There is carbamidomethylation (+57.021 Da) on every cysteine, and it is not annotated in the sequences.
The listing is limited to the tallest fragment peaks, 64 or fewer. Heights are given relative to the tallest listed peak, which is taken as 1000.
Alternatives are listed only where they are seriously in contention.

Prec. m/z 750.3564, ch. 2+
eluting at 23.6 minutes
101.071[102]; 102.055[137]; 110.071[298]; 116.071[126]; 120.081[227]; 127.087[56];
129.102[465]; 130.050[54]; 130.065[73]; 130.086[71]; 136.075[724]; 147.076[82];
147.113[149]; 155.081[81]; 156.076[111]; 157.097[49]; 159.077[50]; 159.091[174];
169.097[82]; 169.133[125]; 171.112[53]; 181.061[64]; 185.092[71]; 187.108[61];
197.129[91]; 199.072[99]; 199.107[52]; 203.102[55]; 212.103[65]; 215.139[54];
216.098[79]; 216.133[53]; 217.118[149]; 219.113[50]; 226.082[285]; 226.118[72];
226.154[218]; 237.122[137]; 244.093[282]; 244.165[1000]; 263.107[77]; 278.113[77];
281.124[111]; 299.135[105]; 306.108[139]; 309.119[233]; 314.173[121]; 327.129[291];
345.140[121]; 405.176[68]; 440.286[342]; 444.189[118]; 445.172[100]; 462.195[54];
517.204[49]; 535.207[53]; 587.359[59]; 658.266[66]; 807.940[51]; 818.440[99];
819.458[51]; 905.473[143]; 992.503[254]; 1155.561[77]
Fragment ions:
| m/z | ion |
|---|---|
| 102.055 | a_1 |
| 120.081 | imm(F) |
| 129.102 | y_1-18 |
| 130.086 | y_1-17 |
| 136.075 | imm(Y) |
| 147.113 | y_1 |
| 169.133 | int(PV-28) |
| 197.129 | int(PV) |
| 216.098 | a_2 |
| 226.082 | b_2-18 |
| 226.154 | y_2-18 |
| 244.093 | b_2 |
| 244.165 | y_2 |
| 327.129 | b_3-18 |
| 345.140 | b_3 |
| 440.286 | y_4 |
| 587.359 | y_5 |
| 818.440 | y_8 |
| 905.473 | y_9 |
| 992.503 | y_10 |
| 1155.561 | y_11 |
Suggested sequence: ENTYSSGSSFPVPK, confident, 99%
Precursor mass error: +2.8 ppm
Organism: Homo sapiens
Observed mass: 1498.698 Da
Stretches of unproven order: E1-N2, G7-S9, P11-V12

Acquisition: Derived from Homo sapiens. Tandem mass spectra were obtained by HCD.